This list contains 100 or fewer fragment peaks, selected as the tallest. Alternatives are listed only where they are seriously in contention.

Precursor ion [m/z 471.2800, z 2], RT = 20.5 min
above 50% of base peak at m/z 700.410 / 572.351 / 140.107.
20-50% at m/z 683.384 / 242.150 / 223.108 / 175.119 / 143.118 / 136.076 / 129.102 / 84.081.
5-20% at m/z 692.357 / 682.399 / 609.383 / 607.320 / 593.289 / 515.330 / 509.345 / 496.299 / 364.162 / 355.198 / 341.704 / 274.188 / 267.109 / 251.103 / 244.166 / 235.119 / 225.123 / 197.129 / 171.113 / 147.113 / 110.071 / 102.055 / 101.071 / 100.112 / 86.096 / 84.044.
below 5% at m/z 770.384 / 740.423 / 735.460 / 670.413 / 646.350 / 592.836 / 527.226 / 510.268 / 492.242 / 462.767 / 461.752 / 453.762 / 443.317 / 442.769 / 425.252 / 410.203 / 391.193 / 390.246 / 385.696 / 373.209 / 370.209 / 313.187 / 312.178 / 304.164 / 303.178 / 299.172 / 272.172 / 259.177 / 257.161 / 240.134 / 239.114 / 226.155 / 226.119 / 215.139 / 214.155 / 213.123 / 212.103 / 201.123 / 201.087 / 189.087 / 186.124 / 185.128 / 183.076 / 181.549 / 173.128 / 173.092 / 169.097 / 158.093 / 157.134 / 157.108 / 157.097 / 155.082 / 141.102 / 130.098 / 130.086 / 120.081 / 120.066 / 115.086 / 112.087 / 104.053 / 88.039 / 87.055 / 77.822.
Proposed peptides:
1) GK(prop)QGGK(prop)VR (confidence 0.90)
PTMs: propionylation on K2 and propionylation on K6; Calculated monoisotopic mass: 940.5454 Da; Explained intensity: 33%; Cleavages seen: 6 of 7; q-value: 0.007; Protein's organism: Homo sapiens; Observed mass: 940.545 Da
Labelled peaks: y1 = 175.119; y2 = 274.188; y4 = 515.330; y5 = 572.351; y6 = 700.410; y7²⁺ = 442.769; b2 = 242.150; b3 = 370.209; y1-H2O = 157.108; y1-NH3 = 158.093; y2-NH3 = 257.161; y6-NH3 = 683.384; b2-NH3 = 225.123; b4-NH3 = 410.203; a2 = 214.155; precursor-NH3²⁺ = 462.767; int(GGK(prop)) = 299.172; imm(Q-NH3) = 84.044; imm(Q) = 101.071; imm(R-NH3) = 112.087

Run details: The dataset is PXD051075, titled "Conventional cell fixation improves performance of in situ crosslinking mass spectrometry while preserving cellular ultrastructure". The study's record names Escherichia coli and Homo sapiens. The study tests whether pre-fixing cells with 4% formaldehyde, optionally followed by Triton X-100 permeabilization, preserves cell structure and improves in situ protein labeling and crosslinking for crosslinking mass spectrometry. These runs are monovalent NHS-ester labeling experiments in A549 lung carcinoma cells, comparing live cells with formaldehyde-fixed and fixed plus permeabilized cells, to measure the percent of the proteome labeled. The proteins underwent trypsin digestion. Tandem mass spectra were obtained on Orbitrap Eclipse by means of HCD fragmentation.